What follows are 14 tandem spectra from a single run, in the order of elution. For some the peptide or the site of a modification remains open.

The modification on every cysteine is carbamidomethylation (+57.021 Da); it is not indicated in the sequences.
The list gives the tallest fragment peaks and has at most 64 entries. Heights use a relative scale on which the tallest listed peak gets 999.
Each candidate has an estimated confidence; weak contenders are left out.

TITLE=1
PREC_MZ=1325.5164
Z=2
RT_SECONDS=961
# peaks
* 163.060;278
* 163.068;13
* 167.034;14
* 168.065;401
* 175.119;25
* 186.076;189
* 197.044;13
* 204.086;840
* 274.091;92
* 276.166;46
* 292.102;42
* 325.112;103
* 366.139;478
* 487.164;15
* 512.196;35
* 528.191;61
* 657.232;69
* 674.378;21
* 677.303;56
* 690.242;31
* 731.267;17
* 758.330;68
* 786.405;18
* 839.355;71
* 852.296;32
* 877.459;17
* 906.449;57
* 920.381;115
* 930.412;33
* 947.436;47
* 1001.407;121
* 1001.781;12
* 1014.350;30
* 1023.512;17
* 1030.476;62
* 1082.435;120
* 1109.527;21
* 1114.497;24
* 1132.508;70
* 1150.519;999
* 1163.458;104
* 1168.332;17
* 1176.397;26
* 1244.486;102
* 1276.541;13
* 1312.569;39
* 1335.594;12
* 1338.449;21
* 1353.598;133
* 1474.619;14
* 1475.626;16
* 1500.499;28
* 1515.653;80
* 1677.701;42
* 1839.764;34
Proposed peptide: EDALNETR carrying about 1703 Da of N-glycan of unsettled composition [90%]
Measured neutral mass: 2649.018 Da
Explained peaks: {"y1": 175.119, "y2": 276.166, "ox HexNAc-2H2O": 168.065, "ox HexNAc-H2O": 186.076, "ox HexNAc": 204.086, "ox HexHexNAc": 366.139, "ox Hex2HexNAc": 528.191, "Y2(2+)": 677.303, "Y3(2+)": 758.330, "Y4(2+)": 839.355, "Y5(2+)": 920.381, "Y0": 947.436, "Y1": 1150.519, "Y2": 1353.598, "Y3": 1515.653, "Y4": 1677.701, "Y5": 1839.764}

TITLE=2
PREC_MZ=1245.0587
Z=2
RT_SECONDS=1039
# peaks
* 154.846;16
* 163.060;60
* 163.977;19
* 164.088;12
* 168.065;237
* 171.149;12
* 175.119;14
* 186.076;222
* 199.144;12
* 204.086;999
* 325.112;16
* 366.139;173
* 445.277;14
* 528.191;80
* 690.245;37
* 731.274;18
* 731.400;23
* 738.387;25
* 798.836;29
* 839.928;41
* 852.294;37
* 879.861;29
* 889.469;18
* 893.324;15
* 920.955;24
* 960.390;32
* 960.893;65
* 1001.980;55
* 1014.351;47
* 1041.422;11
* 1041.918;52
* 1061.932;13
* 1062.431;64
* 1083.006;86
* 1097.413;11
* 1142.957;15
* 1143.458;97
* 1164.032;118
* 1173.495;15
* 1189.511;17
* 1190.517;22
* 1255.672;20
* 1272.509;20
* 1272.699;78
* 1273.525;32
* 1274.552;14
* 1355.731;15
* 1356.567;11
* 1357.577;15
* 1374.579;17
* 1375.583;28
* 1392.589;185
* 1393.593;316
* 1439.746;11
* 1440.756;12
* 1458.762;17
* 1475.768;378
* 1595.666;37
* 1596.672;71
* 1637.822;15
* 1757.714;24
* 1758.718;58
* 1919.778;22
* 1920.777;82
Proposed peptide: VVAN[Glycan:HexNAc2Hex5]GTGTQGQLK [90%]
Monoisotopic mass: 2488.1062 Da
Share of listed intensity explained: 57%
Measured neutral mass: 2488.103 Da
Explained peaks: {"y4": 445.277, "y7": 731.400, "y9": 889.469, "b2": 199.144, "a2": 171.149, "ox HexNAc-2H2O": 168.065, "ox HexNAc-H2O": 186.076, "ox HexNAc": 204.086, "ox HexHexNAc": 366.139, "ox Hex2HexNAc": 528.191, "Y1(2+)": 738.387, "Y2(2+)": 839.928, "Y3(2+)": 920.955, "Y4(2+)": 1001.980, "Y5(2+)": 1083.006, "Y0": 1272.699, "Y1": 1475.768}

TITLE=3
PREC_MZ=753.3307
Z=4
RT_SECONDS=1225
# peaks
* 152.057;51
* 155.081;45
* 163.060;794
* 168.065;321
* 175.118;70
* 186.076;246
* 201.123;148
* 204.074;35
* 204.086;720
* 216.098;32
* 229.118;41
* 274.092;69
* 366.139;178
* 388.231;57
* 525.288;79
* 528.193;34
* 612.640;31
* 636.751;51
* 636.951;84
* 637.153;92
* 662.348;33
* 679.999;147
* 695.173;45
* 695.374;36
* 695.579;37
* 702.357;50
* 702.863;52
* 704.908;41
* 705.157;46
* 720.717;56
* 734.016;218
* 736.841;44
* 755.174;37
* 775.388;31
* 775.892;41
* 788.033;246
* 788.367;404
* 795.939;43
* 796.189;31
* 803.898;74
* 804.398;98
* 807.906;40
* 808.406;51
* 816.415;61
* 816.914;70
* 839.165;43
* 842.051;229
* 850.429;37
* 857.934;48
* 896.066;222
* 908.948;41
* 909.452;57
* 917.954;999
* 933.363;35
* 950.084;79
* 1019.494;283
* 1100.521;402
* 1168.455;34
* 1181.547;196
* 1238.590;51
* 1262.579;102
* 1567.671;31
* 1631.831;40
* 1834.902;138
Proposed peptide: DLGPTLAN[Glycan:HexNAc2Hex6]STHHNVR [90%]
Monoisotopic mass: 3009.2933 Da
Share of listed intensity explained: 68%
Measured neutral mass: 3009.294 Da
Explained peaks: {"y1": 175.118, "y3": 388.231, "y4": 525.288, "y5": 662.348, "y7": 850.429, "y13(2+)": 702.357, "b2": 229.118, "a2": 201.123, "ox HexNAc-2H2O": 168.065, "ox HexNAc-H2O": 186.076, "ox HexNAc": 204.086, "ox HexHexNAc": 366.139, "ox Hex2HexNAc": 528.193, "Y2(3+)": 679.999, "Y3(3+)": 734.016, "Y4(3+)": 788.033, "Y0(2+)": 816.415, "Y5(3+)": 842.051, "Y1(2+)": 917.954, "Y2(2+)": 1019.494, "Y3(2+)": 1100.521, "Y4(2+)": 1181.547, "Y5(2+)": 1262.579, "Y0": 1631.831, "Y1": 1834.902, "int GP": 155.081, "y13(2+) M+1": 702.863, "Y4(3+) M+1": 788.367, "Y0(2+) M+1": 816.914}

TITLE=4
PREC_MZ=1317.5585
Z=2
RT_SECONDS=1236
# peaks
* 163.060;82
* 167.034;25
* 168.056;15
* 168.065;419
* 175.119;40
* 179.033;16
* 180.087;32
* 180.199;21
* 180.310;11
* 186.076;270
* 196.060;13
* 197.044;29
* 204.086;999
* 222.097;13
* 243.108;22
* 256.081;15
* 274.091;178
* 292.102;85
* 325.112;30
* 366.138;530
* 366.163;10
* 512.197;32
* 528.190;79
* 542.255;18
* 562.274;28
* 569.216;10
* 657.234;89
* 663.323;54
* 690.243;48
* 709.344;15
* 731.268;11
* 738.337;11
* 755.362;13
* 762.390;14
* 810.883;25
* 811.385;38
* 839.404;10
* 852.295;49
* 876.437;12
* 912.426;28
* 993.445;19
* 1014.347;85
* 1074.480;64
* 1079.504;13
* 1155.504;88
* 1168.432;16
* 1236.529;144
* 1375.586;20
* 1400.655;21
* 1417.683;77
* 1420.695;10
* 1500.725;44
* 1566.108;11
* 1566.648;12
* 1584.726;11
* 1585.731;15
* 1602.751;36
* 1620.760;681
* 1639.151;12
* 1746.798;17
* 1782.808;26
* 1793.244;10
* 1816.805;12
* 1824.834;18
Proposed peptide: AENQVNVTCQVR with an N-glycan of about 1216 Da, composition not settled [90%]
Measured neutral mass: 2633.102 Da
Explained peaks: {"y1": 175.119, "y4": 562.274, "y5": 663.323, "y6": 762.390, "y7": 876.437, "b5": 542.255, "b7": 755.362, "b7-NH3": 738.337, "ox HexNAc-2H2O": 168.065, "ox HexNAc-H2O": 186.076, "ox HexNAc": 204.086, "ox HexHexNAc": 366.138, "ox Hex2HexNAc": 528.190, "Y0(2+)": 709.344, "Y1(2+)": 810.883, "Y2(2+)": 912.426, "Y3(2+)": 993.445, "Y4(2+)": 1074.480, "Y5(2+)": 1155.504, "Y0": 1417.683, "Y1": 1620.760, "int NQ": 243.108, "Y1(2+) M+1": 811.385}

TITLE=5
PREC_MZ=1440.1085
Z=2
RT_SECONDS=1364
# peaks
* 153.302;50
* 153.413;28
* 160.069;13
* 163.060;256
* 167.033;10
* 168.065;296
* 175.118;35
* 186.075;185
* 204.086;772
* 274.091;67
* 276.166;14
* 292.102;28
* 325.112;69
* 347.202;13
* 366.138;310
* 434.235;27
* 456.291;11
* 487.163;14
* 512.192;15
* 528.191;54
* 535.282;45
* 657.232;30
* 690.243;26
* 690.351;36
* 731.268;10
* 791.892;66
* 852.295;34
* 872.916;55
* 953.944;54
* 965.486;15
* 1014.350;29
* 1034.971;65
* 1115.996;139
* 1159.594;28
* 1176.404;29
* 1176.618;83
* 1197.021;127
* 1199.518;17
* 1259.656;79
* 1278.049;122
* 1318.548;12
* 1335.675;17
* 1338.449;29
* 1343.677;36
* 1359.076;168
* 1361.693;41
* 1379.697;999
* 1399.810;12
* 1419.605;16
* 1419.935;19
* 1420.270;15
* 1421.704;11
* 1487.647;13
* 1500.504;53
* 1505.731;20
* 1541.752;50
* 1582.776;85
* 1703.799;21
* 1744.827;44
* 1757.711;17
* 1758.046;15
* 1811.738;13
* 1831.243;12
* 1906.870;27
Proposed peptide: LTAENITSATR, glycosylated (about 1703 Da of glycan, composition uncertain) [90%]
Measured neutral mass: 2878.202 Da
Explained peaks: {"y1": 175.118, "y2": 276.166, "y3": 347.202, "y4": 434.235, "y5": 535.282, "ox HexNAc-2H2O": 168.065, "ox HexNAc-H2O": 186.075, "ox HexNAc": 204.086, "ox HexHexNAc": 366.138, "ox Hex2HexNAc": 528.191, "Y1(2+)": 690.351, "Y2(2+)": 791.892, "Y3(2+)": 872.916, "Y4(2+)": 953.944, "Y5(2+)": 1034.971, "Y0": 1176.618, "Y1": 1379.697, "Y2": 1582.776, "Y3": 1744.827, "Y4": 1906.870}

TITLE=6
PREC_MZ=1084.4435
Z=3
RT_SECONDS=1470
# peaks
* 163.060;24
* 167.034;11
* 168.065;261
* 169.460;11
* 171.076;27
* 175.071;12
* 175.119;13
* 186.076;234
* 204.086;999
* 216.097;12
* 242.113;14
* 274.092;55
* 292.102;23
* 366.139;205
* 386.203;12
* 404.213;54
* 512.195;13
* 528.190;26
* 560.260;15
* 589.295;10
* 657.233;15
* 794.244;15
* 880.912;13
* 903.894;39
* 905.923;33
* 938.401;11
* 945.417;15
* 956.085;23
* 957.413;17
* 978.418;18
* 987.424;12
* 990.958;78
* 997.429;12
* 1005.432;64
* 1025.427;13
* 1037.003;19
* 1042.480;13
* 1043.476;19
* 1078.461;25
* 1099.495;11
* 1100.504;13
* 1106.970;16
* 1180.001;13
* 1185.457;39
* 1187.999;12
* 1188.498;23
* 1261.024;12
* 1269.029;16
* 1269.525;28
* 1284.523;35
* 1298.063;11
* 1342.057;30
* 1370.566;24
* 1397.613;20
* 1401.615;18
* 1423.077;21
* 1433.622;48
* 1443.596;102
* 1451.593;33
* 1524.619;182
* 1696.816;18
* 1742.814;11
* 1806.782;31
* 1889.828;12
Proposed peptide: NASHLVCSACFGPCAR carrying about 1445 Da of N-glycan of unsettled composition [90%]
Measured neutral mass: 3250.309 Da
Explained peaks: {"y1": 175.119, "y5": 560.260, "y8": 938.401, "y9": 1025.427, "y10": 1185.457, "y11": 1284.523, "y12": 1397.613, "b13": 1401.615, "ox HexNAc-2H2O": 168.065, "ox HexNAc-H2O": 186.076, "ox HexNAc": 204.086, "ox HexHexNAc": 366.139, "ox HexHexNAcFuc": 512.195, "ox Hex2HexNAc": 528.190, "Y0(2+)": 903.894, "Y1(2+)": 1005.432, "Y1+Fuc(2+)": 1078.461, "Y2(2+)": 1106.970, "Y2+Fuc(2+)": 1180.001, "Y3(2+)": 1187.999, "Y4(2+)": 1269.029, "Y0": 1806.782, "Y3(2+) M+1": 1188.498, "Y4(2+) M+1": 1269.525}

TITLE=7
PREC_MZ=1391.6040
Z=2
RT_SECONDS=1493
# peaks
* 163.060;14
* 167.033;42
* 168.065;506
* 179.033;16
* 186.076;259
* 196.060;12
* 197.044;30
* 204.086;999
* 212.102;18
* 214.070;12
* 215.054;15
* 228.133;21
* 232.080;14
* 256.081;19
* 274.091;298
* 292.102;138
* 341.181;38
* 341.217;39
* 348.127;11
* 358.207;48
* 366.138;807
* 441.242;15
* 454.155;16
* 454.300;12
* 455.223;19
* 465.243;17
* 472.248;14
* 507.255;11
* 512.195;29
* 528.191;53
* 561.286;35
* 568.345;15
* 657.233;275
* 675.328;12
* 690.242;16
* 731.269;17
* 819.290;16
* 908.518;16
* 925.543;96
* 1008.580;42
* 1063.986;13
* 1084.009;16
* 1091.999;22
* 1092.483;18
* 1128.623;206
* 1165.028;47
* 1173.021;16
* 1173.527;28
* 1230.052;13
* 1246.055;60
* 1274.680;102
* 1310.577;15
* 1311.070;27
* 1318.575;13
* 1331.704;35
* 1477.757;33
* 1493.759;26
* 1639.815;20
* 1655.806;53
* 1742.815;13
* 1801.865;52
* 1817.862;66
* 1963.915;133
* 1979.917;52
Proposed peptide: LLNINPN[Glycan:HexNAc3Hex5Fuc1NeuAc1]K [90%]
Monoisotopic mass: 2781.1948 Da
Share of listed intensity explained: 81%
Measured neutral mass: 2781.193 Da
Explained peaks: {"y3": 358.207, "y4": 472.248, "b3": 341.217, "b4": 454.300, "b5": 568.345, "y3-NH3": 341.181, "y4-NH3": 455.223, "ox HexNAc-2H2O": 168.065, "ox HexNAc-H2O": 186.076, "ox HexNAc": 204.086, "ox NeuAc-H2O": 274.091, "ox NeuAc": 292.102, "ox HexHexNAc": 366.138, "ox HexHexNAcFuc": 512.195, "ox Hex2HexNAc": 528.191, "ox HexHexNAcNeuAc": 657.233, "Y0": 925.543, "Y1": 1128.623, "Y1+Fuc": 1274.680, "Y2": 1331.704, "Y2+Fuc": 1477.757, "Y3": 1493.759, "Y4": 1655.806, "Y5": 1817.862, "int NP": 212.102, "int LN": 228.133}

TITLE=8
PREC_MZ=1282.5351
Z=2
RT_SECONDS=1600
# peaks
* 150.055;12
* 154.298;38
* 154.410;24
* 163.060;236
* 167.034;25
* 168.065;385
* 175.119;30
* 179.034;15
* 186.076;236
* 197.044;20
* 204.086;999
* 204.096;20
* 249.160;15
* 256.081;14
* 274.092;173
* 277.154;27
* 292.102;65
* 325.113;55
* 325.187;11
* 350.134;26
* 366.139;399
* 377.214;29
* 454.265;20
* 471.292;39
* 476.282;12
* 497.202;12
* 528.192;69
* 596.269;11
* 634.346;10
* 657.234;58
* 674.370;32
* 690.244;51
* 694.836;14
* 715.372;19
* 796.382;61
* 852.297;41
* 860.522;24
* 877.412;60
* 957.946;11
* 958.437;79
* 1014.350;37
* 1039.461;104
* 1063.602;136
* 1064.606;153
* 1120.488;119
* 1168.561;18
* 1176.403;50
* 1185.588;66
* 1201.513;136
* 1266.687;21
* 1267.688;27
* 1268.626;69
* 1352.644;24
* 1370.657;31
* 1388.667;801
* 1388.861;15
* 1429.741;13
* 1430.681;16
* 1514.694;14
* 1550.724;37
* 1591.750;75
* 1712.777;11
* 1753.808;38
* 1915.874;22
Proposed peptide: GEYFVNVTTR plus an N-glycan near 1378 Da; its composition is open [90%]
Measured neutral mass: 2563.056 Da
Explained peaks: {"y1": 175.119, "y3": 377.214, "y4": 476.282, "b3": 350.134, "b4": 497.202, "b5": 596.269, "ox HexNAc-2H2O": 168.065, "ox HexNAc-H2O": 186.076, "ox HexNAc": 204.086, "ox HexHexNAc": 366.139, "ox Hex2HexNAc": 528.192, "Y1(2+)": 694.836, "Y2(2+)": 796.382, "Y4(2+)": 958.437, "Y5(2+)": 1039.461, "Y0": 1185.588, "Y1": 1388.667, "Y2": 1591.750, "Y3": 1753.808}

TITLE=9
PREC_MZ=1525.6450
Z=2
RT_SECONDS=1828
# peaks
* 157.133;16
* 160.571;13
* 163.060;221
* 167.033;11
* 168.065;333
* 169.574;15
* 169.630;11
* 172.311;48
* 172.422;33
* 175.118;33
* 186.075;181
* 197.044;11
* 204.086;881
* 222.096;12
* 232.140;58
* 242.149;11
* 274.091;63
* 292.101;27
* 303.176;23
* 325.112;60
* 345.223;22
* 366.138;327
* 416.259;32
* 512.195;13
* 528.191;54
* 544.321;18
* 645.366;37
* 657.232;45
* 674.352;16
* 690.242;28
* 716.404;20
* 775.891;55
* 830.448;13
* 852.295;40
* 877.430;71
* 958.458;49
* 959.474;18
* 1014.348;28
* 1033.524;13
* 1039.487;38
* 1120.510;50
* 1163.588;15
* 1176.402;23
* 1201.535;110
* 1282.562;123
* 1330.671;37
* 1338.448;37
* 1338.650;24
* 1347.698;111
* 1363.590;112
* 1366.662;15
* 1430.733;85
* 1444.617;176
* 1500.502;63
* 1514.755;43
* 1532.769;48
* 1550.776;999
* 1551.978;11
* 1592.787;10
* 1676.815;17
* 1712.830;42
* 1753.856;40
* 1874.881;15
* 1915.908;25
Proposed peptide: ALGFENATQALGR plus an N-glycan near 1703 Da; its composition is open [90%]
Measured neutral mass: 3049.275 Da
Explained peaks: {"y1": 175.118, "y2": 232.140, "y3": 345.223, "y4": 416.259, "y5": 544.321, "y6": 645.366, "y7": 716.404, "y8": 830.448, "y11": 1163.588, "b3": 242.149, "a2": 157.133, "ox HexNAc-2H2O": 168.065, "ox HexNAc-H2O": 186.075, "ox HexNAc": 204.086, "ox HexHexNAc": 366.138, "ox Hex2HexNAc": 528.191, "Y0(2+)": 674.352, "Y1(2+)": 775.891, "Y2(2+)": 877.430, "Y3(2+)": 958.458, "Y4(2+)": 1039.487, "Y5(2+)": 1120.510, "Y0": 1347.698, "Y1": 1550.776, "Y2": 1753.856, "Y3": 1915.908}

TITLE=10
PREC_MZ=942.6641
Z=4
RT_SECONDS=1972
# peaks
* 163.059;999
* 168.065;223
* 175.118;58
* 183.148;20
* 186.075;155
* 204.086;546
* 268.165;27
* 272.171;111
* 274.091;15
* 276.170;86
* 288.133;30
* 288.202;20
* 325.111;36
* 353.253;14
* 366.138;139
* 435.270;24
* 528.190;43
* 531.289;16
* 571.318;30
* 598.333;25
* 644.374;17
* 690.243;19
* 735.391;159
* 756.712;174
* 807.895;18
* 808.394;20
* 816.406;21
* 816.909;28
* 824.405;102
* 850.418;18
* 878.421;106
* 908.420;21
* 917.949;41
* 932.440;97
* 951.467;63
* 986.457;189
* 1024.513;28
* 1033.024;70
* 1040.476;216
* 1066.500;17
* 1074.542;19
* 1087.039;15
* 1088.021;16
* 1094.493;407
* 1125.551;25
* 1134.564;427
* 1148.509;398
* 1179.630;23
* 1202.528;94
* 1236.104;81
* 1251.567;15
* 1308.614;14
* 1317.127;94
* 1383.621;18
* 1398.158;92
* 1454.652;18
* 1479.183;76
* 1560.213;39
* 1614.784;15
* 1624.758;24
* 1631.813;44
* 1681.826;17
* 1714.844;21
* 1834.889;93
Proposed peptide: TANDTSTEAYNLLLR, glycosylated (about 2085 Da of glycan, composition uncertain), taking the precursor as the M+1 isotope peak [90%]
Measured neutral mass: 3766.627 Da
Explained peaks: {"y1": 175.118, "y2": 288.202, "y10": 1179.630, "ox HexNAc-2H2O": 168.065, "ox HexNAc-H2O": 186.075, "ox HexNAc": 204.086, "ox NeuAc-H2O": 274.091, "ox HexHexNAc": 366.138, "ox Hex2HexNAc": 528.190, "Y3(2+)": 1125.551, "Y0": 1681.826}

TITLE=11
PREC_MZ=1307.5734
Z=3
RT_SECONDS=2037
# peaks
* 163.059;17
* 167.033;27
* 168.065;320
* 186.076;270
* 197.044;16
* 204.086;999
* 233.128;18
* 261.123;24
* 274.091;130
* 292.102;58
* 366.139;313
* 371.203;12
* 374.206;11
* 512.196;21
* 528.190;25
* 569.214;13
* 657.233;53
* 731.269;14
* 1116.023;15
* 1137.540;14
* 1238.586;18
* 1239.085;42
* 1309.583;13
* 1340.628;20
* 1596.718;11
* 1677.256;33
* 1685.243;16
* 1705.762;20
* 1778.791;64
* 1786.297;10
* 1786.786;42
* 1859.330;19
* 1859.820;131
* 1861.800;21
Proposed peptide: no peptide assigned
Measured neutral mass: 3919.698 Da

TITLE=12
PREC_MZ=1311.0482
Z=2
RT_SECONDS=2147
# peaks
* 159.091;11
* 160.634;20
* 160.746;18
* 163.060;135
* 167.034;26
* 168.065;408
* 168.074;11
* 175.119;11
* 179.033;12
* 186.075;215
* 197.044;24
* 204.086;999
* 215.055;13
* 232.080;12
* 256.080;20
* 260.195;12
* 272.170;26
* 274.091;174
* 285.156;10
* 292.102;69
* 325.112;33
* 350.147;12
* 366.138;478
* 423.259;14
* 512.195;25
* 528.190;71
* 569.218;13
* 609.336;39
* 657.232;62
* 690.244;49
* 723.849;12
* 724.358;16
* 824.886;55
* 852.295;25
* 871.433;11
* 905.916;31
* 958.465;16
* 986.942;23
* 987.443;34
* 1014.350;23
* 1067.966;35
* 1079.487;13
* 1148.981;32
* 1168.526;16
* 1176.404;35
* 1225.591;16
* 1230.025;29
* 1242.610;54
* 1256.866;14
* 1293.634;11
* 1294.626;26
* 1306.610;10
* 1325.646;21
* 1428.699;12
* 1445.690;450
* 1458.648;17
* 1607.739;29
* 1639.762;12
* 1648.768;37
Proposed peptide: GNLSFDWYIK with an N-glycan of about 1378 Da, composition not settled [90%]
Measured neutral mass: 2620.082 Da
Explained peaks: {"y2": 260.195, "y3": 423.259, "y4": 609.336, "y5": 724.358, "y6": 871.433, "y7": 958.465, "b3": 285.156, "b9-NH3": 1079.487, "ox HexNAc-2H2O": 168.065, "ox HexNAc-H2O": 186.075, "ox HexNAc": 204.086, "ox HexHexNAc": 366.138, "ox Hex2HexNAc": 528.190, "Y2(2+)": 824.886, "Y3(2+)": 905.916, "Y4(2+)": 986.942, "Y5(2+)": 1067.966, "Y0": 1242.610, "Y1": 1445.690, "Y2": 1648.768, "int WY": 350.147, "imm. W": 159.091, "Y4(2+) M+1": 987.443}

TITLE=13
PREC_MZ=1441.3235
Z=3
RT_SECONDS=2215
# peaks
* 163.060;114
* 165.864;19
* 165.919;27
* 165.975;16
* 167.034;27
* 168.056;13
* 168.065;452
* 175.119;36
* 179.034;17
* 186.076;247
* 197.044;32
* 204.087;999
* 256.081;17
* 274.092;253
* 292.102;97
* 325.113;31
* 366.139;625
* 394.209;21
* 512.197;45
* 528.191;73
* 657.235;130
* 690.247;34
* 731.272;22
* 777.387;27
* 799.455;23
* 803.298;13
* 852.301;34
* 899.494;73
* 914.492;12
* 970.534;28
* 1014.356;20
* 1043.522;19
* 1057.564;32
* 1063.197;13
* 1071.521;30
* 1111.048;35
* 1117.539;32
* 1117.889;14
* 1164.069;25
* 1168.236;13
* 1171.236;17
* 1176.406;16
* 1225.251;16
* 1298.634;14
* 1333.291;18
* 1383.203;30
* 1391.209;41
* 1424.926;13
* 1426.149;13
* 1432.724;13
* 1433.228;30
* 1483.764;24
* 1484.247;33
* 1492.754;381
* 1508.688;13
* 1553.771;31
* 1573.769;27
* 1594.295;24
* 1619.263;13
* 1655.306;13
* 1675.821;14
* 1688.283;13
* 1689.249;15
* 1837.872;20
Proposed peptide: no reliable match
Measured neutral mass: 4320.949 Da

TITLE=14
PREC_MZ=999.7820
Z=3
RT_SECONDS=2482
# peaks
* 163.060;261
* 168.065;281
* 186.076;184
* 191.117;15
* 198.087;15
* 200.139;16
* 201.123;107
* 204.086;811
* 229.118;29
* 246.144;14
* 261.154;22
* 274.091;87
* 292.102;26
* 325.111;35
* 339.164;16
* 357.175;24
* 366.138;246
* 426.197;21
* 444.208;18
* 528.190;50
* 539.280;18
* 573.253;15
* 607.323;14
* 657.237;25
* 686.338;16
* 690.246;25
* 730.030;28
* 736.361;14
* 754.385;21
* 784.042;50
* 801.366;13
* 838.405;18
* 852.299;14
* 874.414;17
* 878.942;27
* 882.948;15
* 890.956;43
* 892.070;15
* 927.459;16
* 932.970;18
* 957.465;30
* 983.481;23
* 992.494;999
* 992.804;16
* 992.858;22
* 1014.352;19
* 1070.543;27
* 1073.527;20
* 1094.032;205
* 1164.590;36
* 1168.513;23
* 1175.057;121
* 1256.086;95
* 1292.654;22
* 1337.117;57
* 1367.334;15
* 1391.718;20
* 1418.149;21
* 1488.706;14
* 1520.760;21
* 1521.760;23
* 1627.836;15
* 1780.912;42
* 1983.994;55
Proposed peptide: DLQSLEDILHQVENK, glycosylated (about 1216 Da of glycan, composition uncertain) [90%]
Measured neutral mass: 2996.324 Da
Explained peaks: {"y2": 261.154, "y6": 754.385, "b2": 229.118, "b3": 357.175, "b4": 444.208, "b6": 686.338, "b7": 801.366, "b10": 1164.590, "b11": 1292.654, "b12": 1391.718, "b13": 1520.760, "b3-H2O": 339.164, "b4-H2O": 426.197, "b5-H2O": 539.280, "a2": 201.123, "ox HexNAc-2H2O": 168.065, "ox HexNAc-H2O": 186.076, "ox HexNAc": 204.086, "ox HexHexNAc": 366.138, "ox Hex2HexNAc": 528.190, "Y0(2+)": 890.956, "Y1(2+)": 992.494, "Y2(2+)": 1094.032, "Y3(2+)": 1175.057, "Y4(2+)": 1256.086, "Y5(2+)": 1337.117, "Y0": 1780.912, "Y1": 1983.994, "b13 M+1": 1521.760}

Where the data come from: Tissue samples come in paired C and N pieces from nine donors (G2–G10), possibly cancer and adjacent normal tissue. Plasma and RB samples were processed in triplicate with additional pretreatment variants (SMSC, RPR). Proteins were subjected to digestion with trypsin. Fragmentation mode: HCD.